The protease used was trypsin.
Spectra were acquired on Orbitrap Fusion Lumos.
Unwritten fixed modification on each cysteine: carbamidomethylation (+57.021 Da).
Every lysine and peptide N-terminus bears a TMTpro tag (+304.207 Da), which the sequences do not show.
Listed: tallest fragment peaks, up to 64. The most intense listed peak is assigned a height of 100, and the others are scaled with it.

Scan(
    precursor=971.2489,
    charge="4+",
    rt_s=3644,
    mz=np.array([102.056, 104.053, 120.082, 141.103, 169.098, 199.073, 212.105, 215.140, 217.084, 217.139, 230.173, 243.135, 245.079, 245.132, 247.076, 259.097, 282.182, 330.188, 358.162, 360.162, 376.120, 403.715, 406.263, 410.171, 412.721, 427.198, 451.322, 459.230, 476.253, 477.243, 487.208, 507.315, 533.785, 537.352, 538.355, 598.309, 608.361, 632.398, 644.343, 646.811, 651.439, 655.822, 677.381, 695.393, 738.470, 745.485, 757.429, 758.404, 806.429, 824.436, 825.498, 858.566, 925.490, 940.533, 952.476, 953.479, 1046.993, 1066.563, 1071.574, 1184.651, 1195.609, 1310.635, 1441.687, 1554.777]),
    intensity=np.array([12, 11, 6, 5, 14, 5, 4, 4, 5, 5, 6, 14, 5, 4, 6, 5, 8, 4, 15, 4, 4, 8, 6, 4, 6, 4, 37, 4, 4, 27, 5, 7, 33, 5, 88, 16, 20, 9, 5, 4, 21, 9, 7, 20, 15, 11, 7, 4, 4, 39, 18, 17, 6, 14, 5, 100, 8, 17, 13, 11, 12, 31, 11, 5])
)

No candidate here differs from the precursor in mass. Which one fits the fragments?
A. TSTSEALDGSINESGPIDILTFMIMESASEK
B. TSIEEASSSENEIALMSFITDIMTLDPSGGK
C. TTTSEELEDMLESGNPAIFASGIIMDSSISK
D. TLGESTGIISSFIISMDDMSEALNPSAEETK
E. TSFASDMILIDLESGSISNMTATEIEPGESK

C
Matched b and y ion counts: 2 for A, 2 for B, 18 for C, 2 for D and 3 for E.

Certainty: firm, 99%
Fragment assignments: b6 (953.479) | y2 (538.355) | b5 (824.436) | y1 (451.322) | b9 (1310.635) | y3 (651.439) | b3 (608.361) | b4 (695.393) | y5 (825.498) | b7 (1066.563) | int. LED (358.162) | y4 (738.470) | int. EL (243.135) | int. PA (169.098) | y6 (940.533) | y7 (1071.574) | b8 (1195.609) | immonium E (102.056) | b10 (1441.687) | immonium M (104.053) | y8 (1184.651) | int. PAI (282.182) | b2 (507.315) | b4-H2O (677.381) | b1 (406.263) | int. DM (247.076) | immonium F (120.082) | a6 (925.490) | int. ED (245.079) | int. ML-CO (217.139) | int. ELED (487.208) | int. SE (217.084) | int. SE-H2O (199.073) | int. PA-CO (141.103) | int. DML (360.162) | b5-H2O (806.429) | int. NP (212.105) | int. EDM (376.120) | int. ML (245.132) | int. EL-CO (215.140)